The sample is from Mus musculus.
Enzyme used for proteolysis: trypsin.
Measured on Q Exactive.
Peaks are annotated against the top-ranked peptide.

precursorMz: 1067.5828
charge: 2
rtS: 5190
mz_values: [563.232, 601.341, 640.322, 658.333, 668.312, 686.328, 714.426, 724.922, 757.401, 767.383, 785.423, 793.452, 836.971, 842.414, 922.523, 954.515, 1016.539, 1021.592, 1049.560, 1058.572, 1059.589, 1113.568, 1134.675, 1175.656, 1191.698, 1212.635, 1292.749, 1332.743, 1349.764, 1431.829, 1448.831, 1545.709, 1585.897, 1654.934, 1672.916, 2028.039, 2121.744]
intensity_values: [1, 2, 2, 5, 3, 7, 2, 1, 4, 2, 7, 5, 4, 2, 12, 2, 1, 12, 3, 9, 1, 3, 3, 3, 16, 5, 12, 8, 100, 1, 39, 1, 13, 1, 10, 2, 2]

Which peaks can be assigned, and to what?
601.34	y5
714.43	y6
922.52	y8
1021.59	y9
1134.68	y10
1191.70	y11
1292.75	y12
1349.76	y13
1448.83	y14
724.92	y14^2
1585.90	y15
793.45	y15^2
1672.92	y16
836.97	y16^2
686.33	b6
842.41	b8
1113.57	b11
1212.64	b12
1332.74	y13-NH3
1654.93	y16-H2O
668.31	b6-H2O
767.38	b7-H2O
658.33	a6
1058.57	precursor-H2O^2

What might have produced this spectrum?
LNSFSHVGTGIVHAINNVVR (0.99)

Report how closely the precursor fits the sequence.
Referenced to the computed m/z of 1067.5794, the error is +3.2 ppm.

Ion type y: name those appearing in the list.
y5, y6, y8, y9, y10, y11, y12, y13, y14, y15 and y16.